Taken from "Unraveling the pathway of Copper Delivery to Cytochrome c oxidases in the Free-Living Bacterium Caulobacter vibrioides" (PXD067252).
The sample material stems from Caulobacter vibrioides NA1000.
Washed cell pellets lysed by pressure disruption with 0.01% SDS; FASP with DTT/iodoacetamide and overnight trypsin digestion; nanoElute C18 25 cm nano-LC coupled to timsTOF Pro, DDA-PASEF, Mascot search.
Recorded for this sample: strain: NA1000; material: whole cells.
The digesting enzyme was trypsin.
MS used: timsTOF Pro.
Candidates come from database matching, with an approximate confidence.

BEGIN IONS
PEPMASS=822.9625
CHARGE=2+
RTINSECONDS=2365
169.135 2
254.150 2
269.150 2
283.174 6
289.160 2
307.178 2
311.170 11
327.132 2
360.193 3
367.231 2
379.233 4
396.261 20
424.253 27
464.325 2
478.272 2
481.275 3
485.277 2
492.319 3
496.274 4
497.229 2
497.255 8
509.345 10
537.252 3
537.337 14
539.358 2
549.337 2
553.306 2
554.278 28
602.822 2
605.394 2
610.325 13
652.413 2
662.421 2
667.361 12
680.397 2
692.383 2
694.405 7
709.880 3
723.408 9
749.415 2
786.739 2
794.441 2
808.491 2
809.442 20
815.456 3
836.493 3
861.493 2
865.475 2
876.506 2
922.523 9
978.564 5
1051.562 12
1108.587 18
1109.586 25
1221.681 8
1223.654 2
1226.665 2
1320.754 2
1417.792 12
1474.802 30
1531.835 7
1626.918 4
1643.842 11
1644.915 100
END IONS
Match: IGGPVLGELAAIGHANR, probability 0.99
Modified residues: none
Monoisotopic mass: 1643.9107 Da
Precursor error: -0.2 ppm
Matched intensity: 80%
Backbone bonds with an ion: 14 of 16
From protein: TonB-dependent receptor (CCNA_00138, A0A0H3C625)
Organism: Caulobacter vibrioides
Residues whose order the peaks leave open: N16-R17
Fragment assignments:
mz,ion
1644.92,precursor
1474.80,y15
554.28,y5
424.25,b5
1109.59,y11 iso1
809.44,y8
396.26,a5
1108.59,y11
537.34,b6
1051.56,y10
1417.79,y14
667.36,y6
311.17,internal GGPV
509.35,a6
922.52,y9
723.41,b8
1221.68,y12
497.26,y4
1531.84,y16
978.56,b11
496.27,internal PVLGE
537.25,y5-NH3
360.19,y3
836.49,b9
289.16,y2
254.15,internal GPV
808.49,a9
367.23,internal GPVL
307.18,b4-H2O
1320.75,y13
602.82,y12-NH3++